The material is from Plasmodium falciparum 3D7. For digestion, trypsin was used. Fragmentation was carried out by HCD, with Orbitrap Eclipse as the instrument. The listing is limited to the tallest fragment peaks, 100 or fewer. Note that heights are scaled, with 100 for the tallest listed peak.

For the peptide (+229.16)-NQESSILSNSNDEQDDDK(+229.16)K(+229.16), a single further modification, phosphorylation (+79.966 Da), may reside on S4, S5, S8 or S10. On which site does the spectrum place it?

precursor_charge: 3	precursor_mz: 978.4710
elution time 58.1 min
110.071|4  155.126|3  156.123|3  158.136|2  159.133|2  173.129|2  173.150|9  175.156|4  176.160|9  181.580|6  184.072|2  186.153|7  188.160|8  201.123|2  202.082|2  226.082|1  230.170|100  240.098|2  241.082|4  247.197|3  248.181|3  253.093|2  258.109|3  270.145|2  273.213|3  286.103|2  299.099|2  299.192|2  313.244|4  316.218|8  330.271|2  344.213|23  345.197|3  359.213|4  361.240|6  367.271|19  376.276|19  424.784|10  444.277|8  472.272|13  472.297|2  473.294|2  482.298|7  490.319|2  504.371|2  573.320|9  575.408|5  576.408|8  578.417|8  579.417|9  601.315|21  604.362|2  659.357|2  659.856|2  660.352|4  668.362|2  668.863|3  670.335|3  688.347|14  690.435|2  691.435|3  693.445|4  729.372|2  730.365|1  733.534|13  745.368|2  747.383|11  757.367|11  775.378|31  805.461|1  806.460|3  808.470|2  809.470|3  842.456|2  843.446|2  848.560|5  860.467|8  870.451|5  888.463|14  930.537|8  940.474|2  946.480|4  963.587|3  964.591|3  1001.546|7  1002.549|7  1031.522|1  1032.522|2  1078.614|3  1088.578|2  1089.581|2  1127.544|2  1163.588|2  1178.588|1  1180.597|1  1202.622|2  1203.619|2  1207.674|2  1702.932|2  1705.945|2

site: S10 | peptide: (+229.16)-NQESSILSNS(+79.97)NDEQDDDK(+229.16)K(+229.16). A fit to b8 at 1088.578 and b9 at 1202.622 is obtained with S10 and not with S8. Localization to S10 is in line with b5 at 775.378, b6 at 888.463 and b7 at 1001.546; localization to S5 is not. b4 at 688.347, b5 at 775.378 and b6 at 888.463 can be explained by S10 but not by S4.

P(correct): 98%
Marked peaks: 230.170 = intact tag | 775.378 = b5 | 344.213 = b1 | 601.315 = b3 | 376.276 = y1 | 367.271 = y2 2+ | 888.463 = b6 | 688.347 = b4 | 733.534 = y2 | 472.272 = b2 | 747.383 = a5 | 757.367 = b5-H2O | 424.784 = y3 2+ | 573.320 = a3 | 860.467 = a6 | 444.277 = a2 | 316.218 = a1 | 1002.549 = b7 isotope | 1001.546 = b7 | 482.298 = y4 2+ | 870.451 = b6-H2O | 848.560 = y3 | 660.352 = a4 | 964.591 = y4 isotope | 668.863 = y7 2+ isotope | 963.587 = y4 | 670.335 = b4-H2O | 258.109 = int(QE) | 1078.614 = y5 | 1089.581 = b8 isotope | 1088.578 = b8 | 659.856 = y7-H2O 2+ isotope | 659.357 = y7-H2O 2+ | 1203.619 = b9 isotope | 1202.622 = b9 | 173.129 = int(SI-CO) | 668.362 = y7 2+ | 201.123 = int(SI) | 184.072 = int(SN-H2O) | 473.294 = y4-H2O 2+ | 202.082 = int(SN) | 240.098 = int(QE-H2O)